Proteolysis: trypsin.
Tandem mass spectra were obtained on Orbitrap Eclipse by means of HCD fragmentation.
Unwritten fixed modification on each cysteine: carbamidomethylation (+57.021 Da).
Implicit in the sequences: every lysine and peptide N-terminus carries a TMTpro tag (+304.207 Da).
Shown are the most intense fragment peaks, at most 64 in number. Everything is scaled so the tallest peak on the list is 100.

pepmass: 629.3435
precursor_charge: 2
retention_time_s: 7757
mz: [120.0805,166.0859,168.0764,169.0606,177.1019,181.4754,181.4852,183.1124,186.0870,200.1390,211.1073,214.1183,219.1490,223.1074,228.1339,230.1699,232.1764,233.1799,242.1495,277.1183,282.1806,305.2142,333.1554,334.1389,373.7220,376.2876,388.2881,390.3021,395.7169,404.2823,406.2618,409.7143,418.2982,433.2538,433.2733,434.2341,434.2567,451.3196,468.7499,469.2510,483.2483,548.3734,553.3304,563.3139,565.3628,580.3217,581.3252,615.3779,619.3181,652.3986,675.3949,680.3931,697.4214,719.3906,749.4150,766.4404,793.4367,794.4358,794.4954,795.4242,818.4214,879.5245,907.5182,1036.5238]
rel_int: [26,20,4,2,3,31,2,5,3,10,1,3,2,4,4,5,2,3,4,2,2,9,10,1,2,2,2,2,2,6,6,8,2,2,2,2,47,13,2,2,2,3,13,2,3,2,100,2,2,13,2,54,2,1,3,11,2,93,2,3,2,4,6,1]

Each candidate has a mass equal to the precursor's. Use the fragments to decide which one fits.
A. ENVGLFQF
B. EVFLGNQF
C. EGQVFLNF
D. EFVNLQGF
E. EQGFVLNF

D, which is EFVNLQGF. Counting the matched b and y ions gives 2 for A, 3 for B, 2 for C, 7 for D and 2 for E.

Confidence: 0.99
Peak labels: b2 = 581.3252; b4 = 794.4358; b3 = 680.3931; b1 = 434.2567; immonium F = 120.0805; y1 = 166.0859; a2 = 553.3304; a3 = 652.3986; a4 = 766.4404; int(NL-CO) = 200.1390; y3-H2O = 333.1554; cleaved tag = 305.2142; b5 = 907.5182; a1 = 406.2618; int(NL) = 228.1339; int(LQ) = 242.1495; a5 = 879.5245; y2 = 223.1074; int(VN) = 214.1183; int(QG) = 186.0870; b2-H2O = 563.3139; y3-NH3 = 334.1389